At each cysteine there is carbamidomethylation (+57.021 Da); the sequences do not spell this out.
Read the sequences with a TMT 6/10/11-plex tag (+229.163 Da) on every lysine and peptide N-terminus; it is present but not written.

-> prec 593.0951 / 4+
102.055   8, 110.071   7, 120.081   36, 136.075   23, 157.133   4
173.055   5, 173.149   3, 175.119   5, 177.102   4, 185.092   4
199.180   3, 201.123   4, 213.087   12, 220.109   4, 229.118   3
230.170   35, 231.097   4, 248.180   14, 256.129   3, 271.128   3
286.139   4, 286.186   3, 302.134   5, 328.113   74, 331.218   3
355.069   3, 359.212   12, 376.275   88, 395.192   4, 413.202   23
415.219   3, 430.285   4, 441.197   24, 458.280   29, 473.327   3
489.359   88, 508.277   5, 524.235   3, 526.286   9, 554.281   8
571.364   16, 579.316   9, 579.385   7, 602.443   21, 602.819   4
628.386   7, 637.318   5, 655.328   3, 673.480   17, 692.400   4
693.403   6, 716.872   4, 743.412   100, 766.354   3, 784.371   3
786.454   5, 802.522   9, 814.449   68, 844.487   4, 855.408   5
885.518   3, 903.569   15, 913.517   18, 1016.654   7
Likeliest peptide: EVLGDAVPDDILTEAILK (confidence 99%)
Calculated mass: 2368.3507 Da | Precursor error: +0.3 ppm | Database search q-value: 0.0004 | Source protein: HBS1-like protein (Hbs1l, Q69ZS7) | Location: 86-103 | Neutral mass: 2368.351 Da
Peak identities:
743.412  b5
376.275  y1
489.359  y2
328.113  int PDD
814.449  b6
230.170  tag ion
458.280  b2
441.197  int PDDI
602.443  y3
913.517  b7
673.480  y4
571.364  b3
903.569  y6
359.212  b1
213.087  int PD
802.522  y5
554.281  int PDDIL
102.055  immonium E
628.386  b4
1016.654  y7
786.454  a6
173.055  int GD
302.134  int TEA
201.123  int DI-CO
231.097  int TE
430.285  a2
185.092  int PD-CO
286.139  int LGD
415.219  int LTEA
885.518  a7
229.118  int DI
655.328  int PDDILT
331.218  a1

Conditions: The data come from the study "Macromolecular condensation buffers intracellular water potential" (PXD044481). Sample organism: Mus musculus. Sample details: material: primary lung fibroblasts; tmt channels: control, hypoosmotic, hyperosmotic, low temperature, high temperature (duplicates) mixed in one run. Digestion of the proteins employed trypsin. The peptide ions were fragmented by HCD; the mass spectrometer was Q Exactive.